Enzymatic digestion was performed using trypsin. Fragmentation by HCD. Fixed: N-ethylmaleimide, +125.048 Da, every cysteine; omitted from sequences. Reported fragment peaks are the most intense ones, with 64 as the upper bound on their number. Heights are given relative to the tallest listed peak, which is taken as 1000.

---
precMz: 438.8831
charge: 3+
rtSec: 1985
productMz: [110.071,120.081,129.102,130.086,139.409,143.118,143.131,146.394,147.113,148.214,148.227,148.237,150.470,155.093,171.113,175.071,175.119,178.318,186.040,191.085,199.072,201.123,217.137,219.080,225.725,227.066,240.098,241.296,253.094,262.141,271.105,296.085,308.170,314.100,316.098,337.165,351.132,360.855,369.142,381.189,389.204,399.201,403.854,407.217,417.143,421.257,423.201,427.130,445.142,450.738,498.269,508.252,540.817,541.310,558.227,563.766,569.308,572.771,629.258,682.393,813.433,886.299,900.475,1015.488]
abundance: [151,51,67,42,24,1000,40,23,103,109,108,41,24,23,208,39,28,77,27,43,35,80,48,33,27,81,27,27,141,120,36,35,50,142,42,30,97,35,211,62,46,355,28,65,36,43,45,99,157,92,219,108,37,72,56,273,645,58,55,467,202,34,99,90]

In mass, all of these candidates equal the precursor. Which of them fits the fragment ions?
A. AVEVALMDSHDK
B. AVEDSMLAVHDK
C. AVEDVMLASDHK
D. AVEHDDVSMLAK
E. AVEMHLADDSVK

B fits best. Matched b and y ions per candidate: 8 for A, 14 for B, 8 for C, 5 for D and 5 for E.

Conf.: 0.99
Peak identities: 147.113: y(1), 262.141: y(2), 399.201: y(3), 498.269: y(4), 569.308: y(5), 682.393: y(6), 813.433: y(7), 407.217: y(7)²⁺, 900.475: y(8), 450.738: y(8)²⁺, 1015.488: y(9), 508.252: y(9)²⁺, 572.771: y(10)²⁺, 171.113: b(2), 129.102: y(1)-H2O, 130.086: y(1)-NH3, 381.189: y(3)-H2O, 563.766: y(10)-H2O²⁺, 143.118: a(2), 191.085: int. SM-CO, 219.080: int. SM, 253.094: int. HD, 421.257: int. LAVH, 423.201: int. AVHD, 110.071: Imm-H